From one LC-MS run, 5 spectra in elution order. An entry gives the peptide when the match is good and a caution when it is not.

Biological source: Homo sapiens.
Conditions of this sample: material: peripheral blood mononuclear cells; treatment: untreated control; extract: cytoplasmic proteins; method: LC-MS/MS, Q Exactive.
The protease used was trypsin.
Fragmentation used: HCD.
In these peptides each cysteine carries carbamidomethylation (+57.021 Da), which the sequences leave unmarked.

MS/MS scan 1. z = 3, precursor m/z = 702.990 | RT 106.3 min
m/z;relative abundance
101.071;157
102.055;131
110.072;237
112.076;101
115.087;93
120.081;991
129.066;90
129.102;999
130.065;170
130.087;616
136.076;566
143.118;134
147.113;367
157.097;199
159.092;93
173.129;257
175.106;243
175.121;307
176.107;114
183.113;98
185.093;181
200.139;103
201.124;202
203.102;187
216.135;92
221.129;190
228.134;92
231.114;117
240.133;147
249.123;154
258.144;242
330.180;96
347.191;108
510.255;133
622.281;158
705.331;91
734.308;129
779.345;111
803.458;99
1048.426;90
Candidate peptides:
- TTFTVAQN(deam)ERFDADYAEK | favoured, 75%
- TTFTVAQ(deam)NERFDADYAEK | outside chance, 15%
The peaks do not settle the modification site.
Precursor neutral mass: 2105.948 Da
Annotation for the first candidate: 147.113 y1, 347.191 y3, 510.255 y4, 622.281 y10++, 779.345 y13++, 203.102 b2, 129.102 y1-H2O, 130.087 y1-NH3, 258.144 y2-H2O, 185.093 b2-H2O, 175.106 a2, 173.129 internal TV-CO, 183.113 internal TV-H2O, 201.124 internal TV, 221.129 internal TF-CO, 231.114 internal TF-H2O, 249.123 internal TF, 101.071 imm(Q), 102.055 imm(E), 120.081 imm(F), 136.076 imm(Y)

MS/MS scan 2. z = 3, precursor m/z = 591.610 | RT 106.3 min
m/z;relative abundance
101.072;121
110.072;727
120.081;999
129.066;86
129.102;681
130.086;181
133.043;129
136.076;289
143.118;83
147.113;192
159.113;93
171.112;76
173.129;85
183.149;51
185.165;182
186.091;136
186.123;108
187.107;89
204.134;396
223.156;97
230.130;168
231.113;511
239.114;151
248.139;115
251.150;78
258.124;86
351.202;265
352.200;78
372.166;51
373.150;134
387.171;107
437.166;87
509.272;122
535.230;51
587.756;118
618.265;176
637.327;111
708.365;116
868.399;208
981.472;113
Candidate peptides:
- QFNYTHICAGASAFGK isolated at M+1 | probable, 90%
Explained intensity: 78%; Organism: Homo sapiens; Precursor neutral mass: 1771.808 Da (M+1 peak)
Annotation: 147.113 y1, 204.134 y2, 351.202 y3, 509.272 y5, 637.327 y7, 708.365 y8, 868.399 y9, 981.472 y10, 129.102 y1-H2O, 130.086 y1-NH3, 186.123 y2-H2O, 187.107 y2-NH3, 258.124 b2-H2O, 372.166 b3-H2O, 373.150 b3-NH3, 535.230 b4-H2O, 387.171 b6-H2O++, 587.756 b10-H2O++, 101.072 a1, 248.139 a2, 129.066 internal AG, 223.156 internal HI-CO, 239.114 internal TH, 251.150 internal HI, 352.200 internal THI, 110.072 imm(H), 120.081 imm(F), 133.043 imm(C(cam)), 136.076 imm(Y)

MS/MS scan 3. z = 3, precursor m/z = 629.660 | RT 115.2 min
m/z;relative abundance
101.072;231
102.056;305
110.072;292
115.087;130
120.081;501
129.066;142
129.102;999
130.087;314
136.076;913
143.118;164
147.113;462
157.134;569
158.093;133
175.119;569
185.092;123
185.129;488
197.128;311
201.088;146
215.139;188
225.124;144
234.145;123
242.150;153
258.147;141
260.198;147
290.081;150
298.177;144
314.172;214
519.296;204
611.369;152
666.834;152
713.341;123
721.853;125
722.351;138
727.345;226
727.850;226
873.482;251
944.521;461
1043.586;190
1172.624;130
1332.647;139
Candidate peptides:
- LAELQCEVAALREEQK | secure, 99%
Explained intensity: 50%; Organism: Homo sapiens; Precursor neutral mass: 1885.958 Da
Annotation: 147.113 y1, 873.482 y7, 944.521 y8, 1043.586 y9, 1172.624 y10, 666.834 y11++, 185.129 b2, 314.172 b3, 129.102 y1-H2O, 130.087 y1-NH3, 258.147 y2-NH3, 721.853 y12-H2O++, 722.351 y12-NH3++, 157.134 a2, 242.150 internal VAA, 101.072 imm(Q), 102.056 imm(E)

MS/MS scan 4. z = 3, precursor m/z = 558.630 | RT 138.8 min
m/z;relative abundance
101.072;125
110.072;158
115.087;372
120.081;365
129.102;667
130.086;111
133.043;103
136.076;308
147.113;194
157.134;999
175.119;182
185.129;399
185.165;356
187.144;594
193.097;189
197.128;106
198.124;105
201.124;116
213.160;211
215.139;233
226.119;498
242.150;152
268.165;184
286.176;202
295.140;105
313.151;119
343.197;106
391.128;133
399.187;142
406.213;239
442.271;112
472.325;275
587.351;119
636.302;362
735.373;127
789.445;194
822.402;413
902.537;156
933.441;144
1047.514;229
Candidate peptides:
- AITIAGVPQSVTECVK isolated at M+1 | uncertain, 60%
- AITIAGVPQ(deam)SVTECVK | outside chance, 30%
The 1 Da shift has two readings: isotope or deamidation.
Organism: Homo sapiens; Precursor neutral mass: 1672.868 Da (M+1 peak)
Annotation for the first candidate: 147.113 y1, 406.213 y3, 636.302 y5, 735.373 y6, 822.402 y7, 1047.514 y9, 185.129 b2, 286.176 b3, 129.102 y1-H2O, 130.086 y1-NH3, 933.441 y8-NH3, 268.165 b3-H2O, 157.134 a2, 242.150 internal IAG, 295.140 internal PQS-H2O, 313.151 internal PQS, 343.197 internal TIAG, 391.128 internal TEC, 101.072 imm(Q), 133.043 imm(C(cam))

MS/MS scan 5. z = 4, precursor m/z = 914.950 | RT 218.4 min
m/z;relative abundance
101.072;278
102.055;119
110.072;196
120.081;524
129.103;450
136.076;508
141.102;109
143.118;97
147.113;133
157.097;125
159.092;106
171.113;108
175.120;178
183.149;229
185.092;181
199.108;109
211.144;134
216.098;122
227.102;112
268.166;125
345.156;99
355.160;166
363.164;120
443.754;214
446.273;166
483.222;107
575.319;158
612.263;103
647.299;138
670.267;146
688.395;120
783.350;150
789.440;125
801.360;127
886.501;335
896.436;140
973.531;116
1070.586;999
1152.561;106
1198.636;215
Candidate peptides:
- EGSLGDELLPLGYSEPEQQEGASAGAPSPTLELASR isolated at M+1 | probable, 90%
Explained intensity: 75%; Organism: Homo sapiens; Precursor neutral mass: 3655.771 Da (M+1 peak)
Annotation: 175.120 y1, 446.273 y4, 575.319 y5, 688.395 y6, 789.440 y7, 886.501 y8, 443.754 y8++, 973.531 y9, 1070.586 y10, 1198.636 y12, 801.360 b8, 670.267 b7-H2O, 783.350 b8-H2O, 896.436 b9-H2O, 102.055 a1, 143.118 internal LG-CO, 157.097 internal PS-CO, 171.113 internal LG, 183.149 internal LP-CO, 185.092 internal PS, 199.108 internal PT, 211.144 internal LP, 216.098 internal GAS, 227.102 internal EP, 268.166 internal PLG, 355.160 internal PEQ, 483.222 internal PEQQ, 612.263 internal PEQQE, 101.072 imm(Q), 136.076 imm(Y)